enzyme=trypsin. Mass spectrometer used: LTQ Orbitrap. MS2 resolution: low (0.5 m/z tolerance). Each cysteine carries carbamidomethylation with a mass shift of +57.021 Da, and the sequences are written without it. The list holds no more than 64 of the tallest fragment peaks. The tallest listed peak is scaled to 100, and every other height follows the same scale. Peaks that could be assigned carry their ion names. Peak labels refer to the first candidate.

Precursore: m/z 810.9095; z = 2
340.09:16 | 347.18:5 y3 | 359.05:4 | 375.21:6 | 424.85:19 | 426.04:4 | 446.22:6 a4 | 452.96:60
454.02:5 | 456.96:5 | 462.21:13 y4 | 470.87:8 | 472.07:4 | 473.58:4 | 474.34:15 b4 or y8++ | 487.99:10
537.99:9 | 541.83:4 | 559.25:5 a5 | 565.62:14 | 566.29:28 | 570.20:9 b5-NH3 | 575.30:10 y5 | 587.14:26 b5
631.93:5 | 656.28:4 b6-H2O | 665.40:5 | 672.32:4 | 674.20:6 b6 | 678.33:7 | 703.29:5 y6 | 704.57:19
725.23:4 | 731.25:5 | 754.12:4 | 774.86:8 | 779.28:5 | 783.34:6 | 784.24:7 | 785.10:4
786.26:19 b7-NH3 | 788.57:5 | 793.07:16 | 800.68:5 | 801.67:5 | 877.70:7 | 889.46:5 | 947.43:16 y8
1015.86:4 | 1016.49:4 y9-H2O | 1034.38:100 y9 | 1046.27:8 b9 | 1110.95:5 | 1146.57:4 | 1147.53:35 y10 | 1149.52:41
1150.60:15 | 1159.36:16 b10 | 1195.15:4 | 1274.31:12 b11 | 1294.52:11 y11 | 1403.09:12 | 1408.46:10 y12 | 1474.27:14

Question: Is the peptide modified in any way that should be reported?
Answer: Modifications to report: none.

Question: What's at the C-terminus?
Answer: K (lysine).

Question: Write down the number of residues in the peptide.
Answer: Peptide length = 14 residues.

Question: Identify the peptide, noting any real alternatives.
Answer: LVNFISEDQLDEAK [99%]

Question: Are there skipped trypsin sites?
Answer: No site was missed.